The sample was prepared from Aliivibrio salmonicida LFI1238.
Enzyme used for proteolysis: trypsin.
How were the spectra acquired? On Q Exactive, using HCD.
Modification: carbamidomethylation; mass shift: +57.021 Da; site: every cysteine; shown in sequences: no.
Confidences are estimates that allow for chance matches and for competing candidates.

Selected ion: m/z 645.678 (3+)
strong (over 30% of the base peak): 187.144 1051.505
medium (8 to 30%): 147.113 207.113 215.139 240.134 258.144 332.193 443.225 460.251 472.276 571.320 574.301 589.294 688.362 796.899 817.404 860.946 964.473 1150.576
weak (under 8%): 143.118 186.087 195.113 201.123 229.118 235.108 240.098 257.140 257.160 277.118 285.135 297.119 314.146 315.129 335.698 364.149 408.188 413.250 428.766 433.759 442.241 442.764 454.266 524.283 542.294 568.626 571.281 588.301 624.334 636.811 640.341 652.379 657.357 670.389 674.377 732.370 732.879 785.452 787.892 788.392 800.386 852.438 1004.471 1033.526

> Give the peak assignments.
  147.113 y1 +K
  332.193 y3 +GQ
  460.251 y4 +Q
  589.294 y5 +E
  688.362 y6 +V
  817.404 y7 +E
  964.473 y8 +F
  1051.505 y9 +S
  1150.576 y10 +V
  796.899 y14²⁺
  860.946 y15²⁺ +K
  574.301 y15³⁺
  215.139 b2 +TL
  472.276 b4 +KE
  657.357 b6 +GQ
  785.452 b7 +K
  442.764 b8²⁺ +V
  624.334 b11²⁺ +SFE
  257.160 y2-H2O
  258.144 y2-NH3
  442.241 y4-H2O
  443.225 y4-NH3
  571.281 y5-H2O
  800.386 y7-NH3
  787.892 y14-H2O²⁺
  788.392 y14-NH3²⁺
  852.438 y15-NH3²⁺
  454.266 b4-H2O
  433.759 b8-H2O²⁺
  187.144 a2
  186.087 int(GQ)
  201.123 int(EV-CO)
  207.113 int(SF-CO)
  229.118 int(EV)
  235.108 int(SF)
  277.118 int(FE)
  297.119 int(EGQ-H2O)
  314.146 int(QGQ)
  315.129 int(EGQ)
  364.149 int(SFE)
  413.250 int(GQKV)

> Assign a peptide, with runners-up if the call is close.
TLKEGQKVSFEVEQGQK
Assignment confidence: 99%